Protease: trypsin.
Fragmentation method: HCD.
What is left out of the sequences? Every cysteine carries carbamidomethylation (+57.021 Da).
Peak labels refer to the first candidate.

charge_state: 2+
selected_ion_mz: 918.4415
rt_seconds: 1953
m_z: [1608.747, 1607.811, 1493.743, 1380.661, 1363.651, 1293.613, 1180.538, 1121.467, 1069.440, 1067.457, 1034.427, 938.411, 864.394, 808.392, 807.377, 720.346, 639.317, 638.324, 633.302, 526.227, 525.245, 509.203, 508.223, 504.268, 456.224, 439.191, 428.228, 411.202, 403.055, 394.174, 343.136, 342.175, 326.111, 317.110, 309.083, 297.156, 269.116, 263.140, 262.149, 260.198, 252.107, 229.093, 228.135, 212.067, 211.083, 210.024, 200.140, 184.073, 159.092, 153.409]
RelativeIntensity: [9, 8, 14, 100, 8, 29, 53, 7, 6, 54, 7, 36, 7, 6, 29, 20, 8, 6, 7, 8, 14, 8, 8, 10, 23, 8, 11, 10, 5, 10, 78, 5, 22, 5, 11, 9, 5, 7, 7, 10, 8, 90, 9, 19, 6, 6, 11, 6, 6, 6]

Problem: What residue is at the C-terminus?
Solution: The residue is lysine (K).

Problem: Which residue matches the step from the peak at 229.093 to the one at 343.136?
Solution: Gap 114.043: asparagine (N), residue mass 114.043.

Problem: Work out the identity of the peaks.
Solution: y2 +LK 260.20 | y4 +ED 504.27 | y5 +E 633.30 | y6 +S 720.35 | y7 +S 807.38 | y8 +M 938.41 | y9 +E 1067.46 | y10 +L 1180.54 | y11 +L 1293.61 | y12 +S 1380.66 | y13 +I 1493.74 | y14 +N 1607.81 | b2 +NN 229.09 | b3 +N 343.14 | b4 +I 456.22 | y12-NH3 1363.65 | b2-H2O 211.08 | b2-NH3 212.07 | b3-NH3 326.11 | b4-NH3 439.19 | b5-H2O 525.25 | b5-NH3 526.23 | b6-H2O 638.32 | b6-NH3 639.32 | a4 428.23 | internal-NI-CO 200.14 | internal-NI 228.14 | internal-NNI 342.18

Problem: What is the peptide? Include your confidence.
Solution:
1) NNNISLLEMSSEEDLK - 0.99

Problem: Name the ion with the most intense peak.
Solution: The signal at m/z 1380.661 is annotated y12: the last 12 residues (SLLEMSSEEDLK), charge 1+.